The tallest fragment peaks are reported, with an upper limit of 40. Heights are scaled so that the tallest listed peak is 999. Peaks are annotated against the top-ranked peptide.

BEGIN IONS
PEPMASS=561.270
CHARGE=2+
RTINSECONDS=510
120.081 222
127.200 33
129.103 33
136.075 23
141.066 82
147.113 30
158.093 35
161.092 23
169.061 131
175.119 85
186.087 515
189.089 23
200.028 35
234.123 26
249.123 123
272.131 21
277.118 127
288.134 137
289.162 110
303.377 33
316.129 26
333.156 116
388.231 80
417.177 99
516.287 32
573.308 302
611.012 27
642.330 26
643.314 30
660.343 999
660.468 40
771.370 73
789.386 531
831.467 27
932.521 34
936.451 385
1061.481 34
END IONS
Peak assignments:
m/z 175.119: y(1)+ +R
m/z 289.162: y(2)+ +N
m/z 388.231: y(3)+ +V
m/z 516.287: y(4)+ +Q
m/z 573.308: y(5)+ +G
m/z 660.343: y(6)+ +S
m/z 789.386: y(7)+ +E
m/z 936.451: y(8)+ +F
m/z 186.087: b(2)+ +AN
m/z 333.156: b(3)+ +F
m/z 642.330: y(6)-H2O+
m/z 643.314: y(6)-NH3+
m/z 771.370: y(7)-H2O+
m/z 169.061: b(2)-NH3+
m/z 316.129: b(3)-NH3+
m/z 158.093: a(2)+
m/z 249.123: internal FE-CO
m/z 277.118: internal FE
m/z 120.081: immonium F
Ranking:
* ANFESGQVNR [0.99]
Modified residues: none; Elemental formula: C46H72N16O17; Matched intensity: 84%; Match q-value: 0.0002; Order not shown by the fragments: A1-N2

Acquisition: Digested with trypsin. Peptide fragmentation: HCD.